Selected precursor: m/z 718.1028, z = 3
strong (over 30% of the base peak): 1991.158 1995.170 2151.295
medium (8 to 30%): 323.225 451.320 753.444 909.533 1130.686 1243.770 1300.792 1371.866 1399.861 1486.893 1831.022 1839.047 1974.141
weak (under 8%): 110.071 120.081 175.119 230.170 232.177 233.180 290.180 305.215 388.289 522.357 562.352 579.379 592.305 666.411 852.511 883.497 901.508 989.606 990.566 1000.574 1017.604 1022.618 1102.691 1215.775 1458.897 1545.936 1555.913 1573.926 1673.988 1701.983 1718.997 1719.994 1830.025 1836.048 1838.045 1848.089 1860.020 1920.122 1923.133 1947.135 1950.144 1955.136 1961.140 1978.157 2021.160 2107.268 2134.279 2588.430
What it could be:
  [+304.2071]-TTRPTGVLLGVSSQK[+304.2071] - 0.99
Monoisotopic mass: 2151.2872 Da | Precursor error: -0.3 ppm | Matched intensity: 32% | Bonds covered: 8 of 14
Peaks accounted for:
305.215  tag ion
451.320  y1
562.352  y2-NH3
579.379  y2
666.411  y3
753.444  y4
852.511  y5
901.508  b6-NH3
909.533  y6
989.606  a7
1000.574  b7-NH3
1017.604  b7
1022.618  y7
1102.691  a8
1130.686  b8
1215.775  a9
1243.770  b9
1300.792  b10
1371.866  a11
1399.861  b11
1458.897  a12
1486.893  b12
1545.936  a13
1555.913  b13-H2O
1573.926  b13
1673.988  a14
1701.983  b14

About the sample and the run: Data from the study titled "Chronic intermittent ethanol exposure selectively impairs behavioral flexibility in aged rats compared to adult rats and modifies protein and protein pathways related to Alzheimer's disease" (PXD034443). Origin (species): Rattus norvegicus. Sample conditions: material: hippocampus; time: aged (70 weeks old at start); tmt mix: ethanol gavage and water gavage rats; fraction: 5. Digestion protease: trypsin. Instrument used: Q Exactive HF.